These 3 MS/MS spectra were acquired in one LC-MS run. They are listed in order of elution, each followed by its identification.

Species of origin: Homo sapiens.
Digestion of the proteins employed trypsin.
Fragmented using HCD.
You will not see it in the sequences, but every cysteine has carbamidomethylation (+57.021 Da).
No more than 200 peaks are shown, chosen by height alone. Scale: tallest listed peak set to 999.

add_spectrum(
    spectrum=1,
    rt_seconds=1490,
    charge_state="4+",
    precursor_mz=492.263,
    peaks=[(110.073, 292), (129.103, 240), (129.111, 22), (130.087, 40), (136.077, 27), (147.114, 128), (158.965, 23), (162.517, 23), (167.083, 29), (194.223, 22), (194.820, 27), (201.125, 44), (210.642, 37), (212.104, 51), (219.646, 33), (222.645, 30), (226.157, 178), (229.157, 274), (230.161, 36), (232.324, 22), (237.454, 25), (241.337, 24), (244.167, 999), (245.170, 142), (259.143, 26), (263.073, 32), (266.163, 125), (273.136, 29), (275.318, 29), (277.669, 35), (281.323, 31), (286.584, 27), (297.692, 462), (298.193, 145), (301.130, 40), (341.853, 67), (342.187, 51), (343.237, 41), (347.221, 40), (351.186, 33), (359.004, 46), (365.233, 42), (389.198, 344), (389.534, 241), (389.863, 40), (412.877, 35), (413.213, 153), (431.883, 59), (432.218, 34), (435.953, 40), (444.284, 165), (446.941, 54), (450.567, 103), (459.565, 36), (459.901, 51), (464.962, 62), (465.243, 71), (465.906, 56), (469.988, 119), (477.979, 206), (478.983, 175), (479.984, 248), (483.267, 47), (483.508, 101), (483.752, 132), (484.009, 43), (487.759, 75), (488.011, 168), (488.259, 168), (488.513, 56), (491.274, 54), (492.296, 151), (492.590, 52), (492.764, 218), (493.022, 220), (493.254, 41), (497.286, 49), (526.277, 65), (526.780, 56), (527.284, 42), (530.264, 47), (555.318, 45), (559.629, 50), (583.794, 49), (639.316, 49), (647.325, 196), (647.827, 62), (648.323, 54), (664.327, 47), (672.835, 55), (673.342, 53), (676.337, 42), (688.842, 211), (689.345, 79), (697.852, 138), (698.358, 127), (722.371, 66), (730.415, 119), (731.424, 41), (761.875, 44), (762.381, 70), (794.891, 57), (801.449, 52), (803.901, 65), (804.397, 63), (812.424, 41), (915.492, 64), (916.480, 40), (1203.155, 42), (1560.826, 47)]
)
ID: HKVTGVEYHNAGTQTVPK
Reliability: 99%
Molecular formula: C86H136N26O27 | Bond coverage: 13 of 17 | Taxon: Homo sapiens | Observed mass: 1965.023 Da
Peak identities: 244.167 y2, 389.198 b10+++, 110.073 H immonium, 389.534 b10+++ iso1, 129.103 y1-H2O, 688.842 b13-H2O++, 647.325 b12++, 226.157 y2-H2O, 488.259 prec-NH3++++ iso1, 488.011 prec-NH3++++, 444.284 y4, 245.170 y2 iso1, 697.852 b13++, 147.114 y1, 698.358 b13++ iso1, 266.163 b2, 730.415 y7, 689.345 b13-H2O++ iso1, 487.759 prec-H2O++++, 762.381 b14++ iso1, 722.371 y13++, 526.277 b9++, 803.901 b15-NH3++, 915.492 y9, 804.397 b15-NH3++ iso1, 647.827 b12++ iso1, 431.883 b12+++, 526.780 b9++ iso1, 488.513 prec-NH3++++ iso2, 672.835 y12++, 648.323 b12++ iso2, 673.342 y12++ iso1, 801.449 y8, 664.327 y12-NH3++, 555.318 y5-NH3, 761.875 b14++, 201.125 internal VT, 527.284 b9++ iso2, 365.233 b3, 731.424 y7 iso1, 343.237 y3, 301.130 internal YH, 130.087 y1-NH3, 347.221 b3-H2O, 412.877 b11+++, 277.669 y5-H2O++, 432.218 b12+++ iso1, 351.186 b9+++, 222.645 y4++, 273.136 internal YH-CO, 136.077 Y immonium

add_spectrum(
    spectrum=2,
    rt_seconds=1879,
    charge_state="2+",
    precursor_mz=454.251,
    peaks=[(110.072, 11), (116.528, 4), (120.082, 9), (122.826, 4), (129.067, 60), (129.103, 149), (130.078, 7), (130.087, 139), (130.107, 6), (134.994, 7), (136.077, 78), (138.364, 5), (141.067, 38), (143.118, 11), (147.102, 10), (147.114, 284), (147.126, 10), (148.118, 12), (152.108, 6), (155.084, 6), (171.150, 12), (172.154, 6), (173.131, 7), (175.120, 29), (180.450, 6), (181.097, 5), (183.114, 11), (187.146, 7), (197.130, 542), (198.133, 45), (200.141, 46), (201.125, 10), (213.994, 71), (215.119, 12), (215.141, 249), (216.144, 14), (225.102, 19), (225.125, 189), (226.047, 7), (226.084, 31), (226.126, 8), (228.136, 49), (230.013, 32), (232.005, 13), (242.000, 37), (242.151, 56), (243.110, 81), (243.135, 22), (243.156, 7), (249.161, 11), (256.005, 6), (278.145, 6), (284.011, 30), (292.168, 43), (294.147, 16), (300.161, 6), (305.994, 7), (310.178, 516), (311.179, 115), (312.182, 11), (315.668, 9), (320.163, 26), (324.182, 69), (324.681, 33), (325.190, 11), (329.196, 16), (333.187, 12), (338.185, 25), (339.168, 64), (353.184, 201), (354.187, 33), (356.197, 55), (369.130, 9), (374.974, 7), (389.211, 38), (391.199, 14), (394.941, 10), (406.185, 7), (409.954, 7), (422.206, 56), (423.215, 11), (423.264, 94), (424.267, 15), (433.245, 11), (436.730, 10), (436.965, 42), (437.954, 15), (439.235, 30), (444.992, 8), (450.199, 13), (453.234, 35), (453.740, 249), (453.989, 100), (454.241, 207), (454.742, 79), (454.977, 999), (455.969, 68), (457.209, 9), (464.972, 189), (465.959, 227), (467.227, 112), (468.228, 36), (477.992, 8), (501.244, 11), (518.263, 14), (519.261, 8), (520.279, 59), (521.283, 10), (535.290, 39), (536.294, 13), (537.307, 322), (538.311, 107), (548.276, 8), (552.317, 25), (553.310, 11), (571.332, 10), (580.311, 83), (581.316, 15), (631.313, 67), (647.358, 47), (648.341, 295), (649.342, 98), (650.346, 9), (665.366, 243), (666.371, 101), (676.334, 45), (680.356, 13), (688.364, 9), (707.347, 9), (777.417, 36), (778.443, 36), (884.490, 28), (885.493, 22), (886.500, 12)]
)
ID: ELQNIYK
Reliability: 95%
Molecular formula: C41H66N10O13 | Bond coverage: 5 of 6 | Observed mass: 906.487 Da
Peak identities: 310.178 y2, 537.307 y4, 648.341 y5-NH3, 147.114 y1, 215.141 a2, 665.366 y5, 353.184 b3-H2O, 225.125 b2-H2O, 129.103 y1-H2O, 130.087 y1-NH3, 311.179 y2 iso1, 467.227 b4-H2O, 538.311 y4 iso1, 666.371 y5 iso1, 649.342 y5-NH3 iso1, 423.264 y3, 580.311 b5-H2O, 243.110 internal QN, 136.077 Y immonium, 520.279 y4-NH3, 242.151 internal LQ, 356.197 internal LQN, 228.136 internal NI, 200.141 internal NI-CO, 292.168 y2-H2O, 468.228 b4-H2O iso1, 354.187 b3-H2O iso1, 243.135 b2, 581.316 b5-H2O iso1, 424.267 y3 iso1, 216.144 a2 iso1, 391.199 internal NIY, 333.187 y5++, 148.118 y1 iso1, 312.182 y2 iso2, 521.283 y4-NH3 iso1, 650.346 y5-NH3 iso2, 226.126 b2-H2O iso1, 519.261 internal QNIY, 243.156 internal LQ iso1, 130.107 y1-H2O iso1

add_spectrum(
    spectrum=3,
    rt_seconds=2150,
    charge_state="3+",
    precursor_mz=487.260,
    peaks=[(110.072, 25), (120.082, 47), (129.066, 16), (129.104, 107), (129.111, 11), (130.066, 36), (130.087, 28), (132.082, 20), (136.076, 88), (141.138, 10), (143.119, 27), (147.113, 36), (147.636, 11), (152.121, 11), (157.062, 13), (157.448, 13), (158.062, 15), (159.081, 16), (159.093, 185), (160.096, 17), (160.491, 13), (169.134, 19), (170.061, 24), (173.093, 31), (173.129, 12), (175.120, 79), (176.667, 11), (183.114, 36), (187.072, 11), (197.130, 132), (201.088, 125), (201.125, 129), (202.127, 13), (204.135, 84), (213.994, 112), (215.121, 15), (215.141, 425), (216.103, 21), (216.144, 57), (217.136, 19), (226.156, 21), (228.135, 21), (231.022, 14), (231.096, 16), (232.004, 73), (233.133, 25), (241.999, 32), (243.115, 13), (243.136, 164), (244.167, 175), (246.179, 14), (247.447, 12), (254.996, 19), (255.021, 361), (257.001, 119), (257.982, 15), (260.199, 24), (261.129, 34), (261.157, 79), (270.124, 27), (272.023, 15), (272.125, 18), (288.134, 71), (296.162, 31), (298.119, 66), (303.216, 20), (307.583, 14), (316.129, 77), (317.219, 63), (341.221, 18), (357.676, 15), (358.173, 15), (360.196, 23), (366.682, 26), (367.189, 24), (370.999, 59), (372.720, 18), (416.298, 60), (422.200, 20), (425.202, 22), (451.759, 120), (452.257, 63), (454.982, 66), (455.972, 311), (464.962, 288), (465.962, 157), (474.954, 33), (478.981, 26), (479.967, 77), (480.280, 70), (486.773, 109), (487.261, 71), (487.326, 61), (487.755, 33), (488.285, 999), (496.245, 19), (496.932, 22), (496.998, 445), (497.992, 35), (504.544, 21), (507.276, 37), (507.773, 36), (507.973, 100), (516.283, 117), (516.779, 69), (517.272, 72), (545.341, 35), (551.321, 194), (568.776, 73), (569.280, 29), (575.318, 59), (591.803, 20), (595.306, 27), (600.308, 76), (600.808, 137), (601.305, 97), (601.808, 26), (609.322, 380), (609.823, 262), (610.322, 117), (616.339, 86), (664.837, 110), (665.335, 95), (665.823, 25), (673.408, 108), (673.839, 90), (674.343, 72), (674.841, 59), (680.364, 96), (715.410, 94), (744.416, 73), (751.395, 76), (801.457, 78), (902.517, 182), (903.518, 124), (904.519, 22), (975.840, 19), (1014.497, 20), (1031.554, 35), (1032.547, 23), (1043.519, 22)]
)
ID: LEWETQQELRK
Reliability: 99%
Molecular formula: C64H102N18O21 | Bond coverage: 10 of 10 | Taxon: Homo sapiens | Observed mass: 1458.758 Da
Peak identities: 215.141 a2, 609.322 y9++, 609.823 y9++ iso1, 159.093 W immonium, 902.517 y7, 243.136 b2, 600.808 y9-NH3++, 903.518 y7 iso1, 451.759 y7++, 516.283 y8++, 610.322 y9++ iso2, 664.837 y10-H2O++, 673.408 y5, 129.104 y1-H2O, 601.305 y9-NH3++ iso1, 665.335 y10-H2O++ iso1, 673.839 y10++, 801.457 y6, 600.308 y9-H2O++, 674.343 y10++ iso1, 487.261 prec+++, 452.257 y7++ iso1, 416.298 y3, 674.841 y10++ iso2, 216.144 a2 iso1, 507.276 y8-H2O++, 147.113 y1, 507.773 y8-H2O++ iso1, 545.341 y4, 1031.554 y8, 130.087 y1-NH3, 601.808 y9-NH3++ iso2, 904.519 y7 iso2, 303.216 y2, 160.096 W immonium iso1, 358.173 internal TQQ